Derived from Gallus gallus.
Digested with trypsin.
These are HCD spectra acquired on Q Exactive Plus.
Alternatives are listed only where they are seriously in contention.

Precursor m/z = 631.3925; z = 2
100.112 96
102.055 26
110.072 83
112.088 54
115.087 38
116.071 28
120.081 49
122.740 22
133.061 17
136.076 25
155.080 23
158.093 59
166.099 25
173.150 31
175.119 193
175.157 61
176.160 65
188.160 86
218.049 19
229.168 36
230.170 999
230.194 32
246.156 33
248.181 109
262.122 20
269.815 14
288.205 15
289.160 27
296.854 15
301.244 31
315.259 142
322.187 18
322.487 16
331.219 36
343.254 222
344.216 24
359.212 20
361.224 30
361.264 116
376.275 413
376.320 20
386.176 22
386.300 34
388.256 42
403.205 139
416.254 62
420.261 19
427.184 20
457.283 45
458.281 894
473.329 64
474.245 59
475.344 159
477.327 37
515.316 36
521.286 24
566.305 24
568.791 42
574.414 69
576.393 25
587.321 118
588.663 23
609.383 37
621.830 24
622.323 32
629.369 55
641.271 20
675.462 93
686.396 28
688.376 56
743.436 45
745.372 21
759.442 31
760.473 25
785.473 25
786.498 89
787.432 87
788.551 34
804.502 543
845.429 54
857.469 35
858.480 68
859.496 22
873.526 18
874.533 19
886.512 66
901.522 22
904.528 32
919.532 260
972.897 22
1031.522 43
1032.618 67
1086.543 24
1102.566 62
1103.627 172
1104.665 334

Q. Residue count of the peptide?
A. Residues: 7.

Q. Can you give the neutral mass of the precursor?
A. 1260.770 Da, found by subtracting 1.00728 from the m/z and multiplying the difference by 2.

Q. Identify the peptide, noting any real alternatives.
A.
1. (+229.16)-VEEVVTK(+229.16) [85%]
2. anything else [15%]

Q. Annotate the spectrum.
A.
Imm-E 102.055
intact tag 230.170
a_1 301.244
y_1 376.275
b_2 458.281
y_2 477.327
y_3 576.393
b_3 587.321
y_4 675.462
b_4 686.396
b_5 785.473
y_5-H2O 786.498
y_5 804.502
b_6 886.512

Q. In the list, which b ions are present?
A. b2, b3, b4, b5 and b6.